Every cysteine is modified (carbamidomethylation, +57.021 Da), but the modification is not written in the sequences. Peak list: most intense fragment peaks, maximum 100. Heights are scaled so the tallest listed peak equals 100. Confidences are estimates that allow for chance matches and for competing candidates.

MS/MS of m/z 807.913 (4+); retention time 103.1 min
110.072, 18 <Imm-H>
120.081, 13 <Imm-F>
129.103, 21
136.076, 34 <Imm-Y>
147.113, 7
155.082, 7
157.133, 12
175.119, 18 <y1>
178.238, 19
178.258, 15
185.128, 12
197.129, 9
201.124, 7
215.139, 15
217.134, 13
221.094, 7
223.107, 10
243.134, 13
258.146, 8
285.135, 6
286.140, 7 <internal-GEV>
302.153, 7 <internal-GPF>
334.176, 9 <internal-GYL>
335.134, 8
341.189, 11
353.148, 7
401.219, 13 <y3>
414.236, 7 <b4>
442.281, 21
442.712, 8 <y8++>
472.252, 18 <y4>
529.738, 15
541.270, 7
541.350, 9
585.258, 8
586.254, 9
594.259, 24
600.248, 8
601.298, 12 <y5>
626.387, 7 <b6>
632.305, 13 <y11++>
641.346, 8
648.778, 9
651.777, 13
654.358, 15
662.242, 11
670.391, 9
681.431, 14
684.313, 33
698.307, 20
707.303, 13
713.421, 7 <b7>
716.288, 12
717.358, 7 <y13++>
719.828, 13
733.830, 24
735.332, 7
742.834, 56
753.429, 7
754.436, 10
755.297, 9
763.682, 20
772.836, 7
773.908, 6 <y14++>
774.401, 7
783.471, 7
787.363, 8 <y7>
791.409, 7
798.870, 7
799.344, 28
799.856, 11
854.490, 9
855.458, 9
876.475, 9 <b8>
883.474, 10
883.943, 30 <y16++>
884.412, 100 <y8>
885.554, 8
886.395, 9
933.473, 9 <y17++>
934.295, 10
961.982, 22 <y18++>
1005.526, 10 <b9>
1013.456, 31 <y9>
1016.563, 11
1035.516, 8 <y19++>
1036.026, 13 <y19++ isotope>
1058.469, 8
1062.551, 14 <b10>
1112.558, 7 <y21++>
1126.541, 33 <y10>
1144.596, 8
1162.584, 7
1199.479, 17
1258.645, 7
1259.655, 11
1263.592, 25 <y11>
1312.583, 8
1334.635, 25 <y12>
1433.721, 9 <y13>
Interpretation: VKGEVLSYEGPFGVGYLVAHLEPGEEAPER
ID confidence: near certain
Elemental formula: C147H222N36O46
Monoisotopic mass: 3227.6139 Da
Matched intensity: 40%
Bond coverage: 22 of 29

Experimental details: Biological source: Moorella thermoacetica ATCC 39073. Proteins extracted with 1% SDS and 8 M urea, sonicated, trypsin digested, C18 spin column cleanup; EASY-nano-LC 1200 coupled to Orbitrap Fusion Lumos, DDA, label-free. Recorded for this sample: strain: ATCC 39073. Protein digestion was performed with trypsin. Run on Orbitrap Fusion Lumos, fragmented with HCD.